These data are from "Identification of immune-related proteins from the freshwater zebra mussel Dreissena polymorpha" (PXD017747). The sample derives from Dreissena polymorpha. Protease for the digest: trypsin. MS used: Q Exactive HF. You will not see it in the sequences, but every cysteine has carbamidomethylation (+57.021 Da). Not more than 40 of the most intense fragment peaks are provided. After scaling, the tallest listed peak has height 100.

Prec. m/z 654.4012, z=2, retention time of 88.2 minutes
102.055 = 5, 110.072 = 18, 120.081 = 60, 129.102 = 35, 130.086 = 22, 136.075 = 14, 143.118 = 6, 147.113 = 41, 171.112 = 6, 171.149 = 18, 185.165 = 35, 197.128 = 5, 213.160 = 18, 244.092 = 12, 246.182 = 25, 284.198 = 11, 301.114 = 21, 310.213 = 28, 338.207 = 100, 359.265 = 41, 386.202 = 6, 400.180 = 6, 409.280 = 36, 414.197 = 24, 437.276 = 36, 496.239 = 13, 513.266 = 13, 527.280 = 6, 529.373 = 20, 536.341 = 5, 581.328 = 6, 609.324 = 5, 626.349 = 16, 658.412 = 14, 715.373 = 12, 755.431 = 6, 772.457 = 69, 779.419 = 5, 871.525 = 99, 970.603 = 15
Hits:
  [Gln->pyro-Glu]-QLLVVNEGILVK [near certain, 99%]
PTMs: cyclisation to pyroglutamate on the N-terminus; Matched intensity: 79%; Bond coverage: 8 of 11; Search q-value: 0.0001; Measured neutral mass: 1306.788 Da; Residues whose order the peaks leave open: Q1-L3, G8-I9
Ions assigned:
102.055	immonium E
129.102	y1-H2O
130.086	y1-NH3
143.118	int(GI-CO)
147.113	y1
171.112	int(GI)
185.165	int(LV-CO)
197.128	a2
213.160	int(LV)
244.092	int(NE)
246.182	y2
284.198	int(GIL)
301.114	int(NEG)
310.213	a3
338.207	b3
359.265	y3
400.180	int(VNEG)
409.280	a4
414.197	int(NEGI)
437.276	b4
529.373	y5
536.341	b5
658.412	y6
755.431	y7-NH3
772.457	y7
871.525	y8
970.603	y9